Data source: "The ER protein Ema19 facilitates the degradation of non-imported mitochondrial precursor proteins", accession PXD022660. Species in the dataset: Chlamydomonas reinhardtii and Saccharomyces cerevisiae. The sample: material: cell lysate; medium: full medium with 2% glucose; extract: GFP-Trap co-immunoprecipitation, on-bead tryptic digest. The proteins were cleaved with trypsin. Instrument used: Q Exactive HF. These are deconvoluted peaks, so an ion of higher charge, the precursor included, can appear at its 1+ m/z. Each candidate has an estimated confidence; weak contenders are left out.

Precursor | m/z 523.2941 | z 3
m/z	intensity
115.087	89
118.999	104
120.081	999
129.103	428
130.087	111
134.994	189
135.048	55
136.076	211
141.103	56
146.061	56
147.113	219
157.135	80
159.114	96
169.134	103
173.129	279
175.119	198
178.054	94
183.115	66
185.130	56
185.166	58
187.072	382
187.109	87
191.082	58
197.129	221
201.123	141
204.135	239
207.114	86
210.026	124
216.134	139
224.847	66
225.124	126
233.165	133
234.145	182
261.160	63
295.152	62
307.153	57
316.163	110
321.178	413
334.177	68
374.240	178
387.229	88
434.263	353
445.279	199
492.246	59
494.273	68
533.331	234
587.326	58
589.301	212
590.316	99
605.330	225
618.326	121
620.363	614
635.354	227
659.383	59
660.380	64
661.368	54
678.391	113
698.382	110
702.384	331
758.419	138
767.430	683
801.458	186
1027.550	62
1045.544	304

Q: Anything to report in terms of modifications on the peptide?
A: No, there is none to report.

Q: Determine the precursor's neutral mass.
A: 1566.860 Da. Working: subtract the proton mass 1.00728 from the m/z, then multiply by 3.

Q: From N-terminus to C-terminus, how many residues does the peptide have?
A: Peptide length = 14 residues.

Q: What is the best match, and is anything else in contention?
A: ISKFEPVFSVISSK
Confidence in the match: 99%

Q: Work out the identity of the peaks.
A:
m/z 120.081: F immonium
m/z 129.103: y1-H2O+
m/z 130.087: y1-NH3+
m/z 147.113: y1+
m/z 159.114: int SV-CO
m/z 169.134: int PV-CO
m/z 173.129: a2+
m/z 183.115: b2-H2O+
m/z 187.109: int SV
m/z 197.129: int PV
m/z 201.123: b2+
m/z 216.134: y2-H2O+
m/z 234.145: y2+
m/z 316.163: int VFS-H2O
m/z 321.178: y3+
m/z 334.177: int VFS
m/z 434.263: y4+
m/z 492.246: int SKFE
m/z 533.331: y5+
m/z 587.326: b5-H2O+
m/z 605.330: b5+
m/z 620.363: y6+
m/z 702.384: b6+
m/z 767.430: y7+
m/z 801.458: b7+

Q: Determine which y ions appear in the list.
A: y1, y2, y3, y4, y5, y6 and y7.

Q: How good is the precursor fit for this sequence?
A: The m/z should be 523.2959 in theory, so the error is -3.4 ppm.

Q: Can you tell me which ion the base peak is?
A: Ion F immonium is the peak at m/z 120.081: the immonium ion of phenylalanine.